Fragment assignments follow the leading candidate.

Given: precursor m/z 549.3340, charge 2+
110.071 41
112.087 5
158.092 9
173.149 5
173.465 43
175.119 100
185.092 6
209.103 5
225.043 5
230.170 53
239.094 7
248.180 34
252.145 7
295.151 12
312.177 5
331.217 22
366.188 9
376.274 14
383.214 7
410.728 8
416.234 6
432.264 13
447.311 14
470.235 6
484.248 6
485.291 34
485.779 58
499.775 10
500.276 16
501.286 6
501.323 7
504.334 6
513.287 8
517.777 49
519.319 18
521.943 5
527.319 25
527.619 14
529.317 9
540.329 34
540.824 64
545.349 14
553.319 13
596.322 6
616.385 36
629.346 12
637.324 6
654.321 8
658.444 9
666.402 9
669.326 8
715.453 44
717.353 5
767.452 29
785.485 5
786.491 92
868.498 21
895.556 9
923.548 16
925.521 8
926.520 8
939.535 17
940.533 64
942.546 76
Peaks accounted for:
- y1, 175.119
- y2, 312.177
- y3, 383.214
- y5, 553.319
- y6, 666.402
- y7, 767.452
- b1, 331.217
- b2, 432.264
- b3, 545.349
- b4, 616.385
- b5, 715.453
- b6, 786.491
- b7, 923.548
- y1-NH3, 158.092
- y2-NH3, 295.151
- y3-NH3, 366.188
- a7, 895.556
- p-H2O++, 540.329
- p-NH3++, 540.824
- int. AH, 209.103
- H immonium, 110.071
- R-NH3 immonium, 112.087
- cleaved tag, 230.170
Candidates, best first:
- [TMT6plex]-TTIAVAHR, 99%
Calculated mass: 1096.6556 Da
Error: -1.9 ppm
Bonds covered: 7 of 7
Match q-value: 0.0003
Organism: Chaetomium thermophilum
Observed mass: 1096.653 Da
Order not fixed by the main ion series: none

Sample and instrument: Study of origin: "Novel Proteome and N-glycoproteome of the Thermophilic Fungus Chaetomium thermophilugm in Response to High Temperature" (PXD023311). Sample: Thermochaetoides thermophila. Sample conditions: strain: CGMCC 3.17990; material: mycelium; medium: CCM medium; time: 3 days growth; temperature: 30, 50 and 55 °C mixed in one TMT set; fraction: 1. Digest: trypsin. Instrument = Q Exactive Plus; fragmentation = HCD.